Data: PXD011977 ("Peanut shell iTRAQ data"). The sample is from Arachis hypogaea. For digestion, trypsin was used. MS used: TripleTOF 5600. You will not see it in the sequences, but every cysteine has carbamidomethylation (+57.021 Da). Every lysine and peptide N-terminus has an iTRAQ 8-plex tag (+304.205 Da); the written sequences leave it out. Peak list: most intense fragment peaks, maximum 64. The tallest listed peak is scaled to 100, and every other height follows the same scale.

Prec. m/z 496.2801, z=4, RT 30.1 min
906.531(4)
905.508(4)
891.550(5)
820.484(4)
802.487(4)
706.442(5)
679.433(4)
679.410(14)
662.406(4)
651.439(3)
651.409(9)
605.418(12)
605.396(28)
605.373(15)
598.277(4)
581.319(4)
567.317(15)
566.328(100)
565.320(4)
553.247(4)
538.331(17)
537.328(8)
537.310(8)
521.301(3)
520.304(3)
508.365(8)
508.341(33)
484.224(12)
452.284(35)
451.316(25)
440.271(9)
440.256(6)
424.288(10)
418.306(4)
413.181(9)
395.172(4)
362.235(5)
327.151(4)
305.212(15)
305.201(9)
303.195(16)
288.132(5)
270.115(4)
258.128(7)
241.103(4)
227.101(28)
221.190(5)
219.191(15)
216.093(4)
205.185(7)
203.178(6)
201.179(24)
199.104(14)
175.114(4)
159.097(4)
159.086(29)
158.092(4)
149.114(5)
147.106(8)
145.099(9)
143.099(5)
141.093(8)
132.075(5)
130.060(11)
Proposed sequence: FNIPEWANTPGK
Chance of being right: 99%
Formula: C78[13C]14H140N22[15N]2O24
Monoisotopic mass: 1981.0883 Da
Precursor mass error: +1.5 ppm
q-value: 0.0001
Protein match: Uncharacterized protein (Ahy_B05g074259, A0A444YYC7)
Location: 91-102
Taxon: Arachis hypogaea
Observed mass: 1981.091 Da
Order not shown by the fragments: P4-E5, W6-A7
Matched peaks:
- 566.328: b2
- 452.284: b1
- 508.341: y2
- 605.396: y3
- 451.316: y1
- 538.331: a2
- 303.195: y3^2+
- 305.212: tag ion
- 679.410: b3
- 424.288: a1
- 651.409: a3
- 413.181: int(PEW)
- 706.442: y4
- 395.172: int(PEW-H2O)
- 820.484: y5
- 905.508: b5